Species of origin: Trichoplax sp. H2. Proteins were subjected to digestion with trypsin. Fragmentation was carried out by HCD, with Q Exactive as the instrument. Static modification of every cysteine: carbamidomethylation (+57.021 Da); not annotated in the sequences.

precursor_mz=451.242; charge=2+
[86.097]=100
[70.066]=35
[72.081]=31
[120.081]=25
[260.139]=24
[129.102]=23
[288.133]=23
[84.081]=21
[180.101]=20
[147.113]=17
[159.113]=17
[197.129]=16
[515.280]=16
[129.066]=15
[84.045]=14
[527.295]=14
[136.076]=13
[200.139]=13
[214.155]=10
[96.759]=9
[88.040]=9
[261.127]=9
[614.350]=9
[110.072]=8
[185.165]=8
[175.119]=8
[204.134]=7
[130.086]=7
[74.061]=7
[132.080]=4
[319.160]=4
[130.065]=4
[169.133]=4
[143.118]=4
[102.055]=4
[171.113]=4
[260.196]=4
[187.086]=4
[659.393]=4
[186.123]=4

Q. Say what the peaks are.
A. {"y1 +K": 147.113, "y2 +G": 204.134, "y3 +D": 319.160, "y5 +PV": 515.280, "y6 +V": 614.350, "b2 +TW": 288.133, "y1-18": 129.102, "y1-17": 130.086, "y2-18": 186.123, "a1": 74.061, "a2": 260.139, "Imm-P": 70.066, "Imm-V": 72.081, "Imm-K-17": 84.081, "Imm-D": 88.040}

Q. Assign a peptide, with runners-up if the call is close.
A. TWVPVDGK
ID confidence: 99%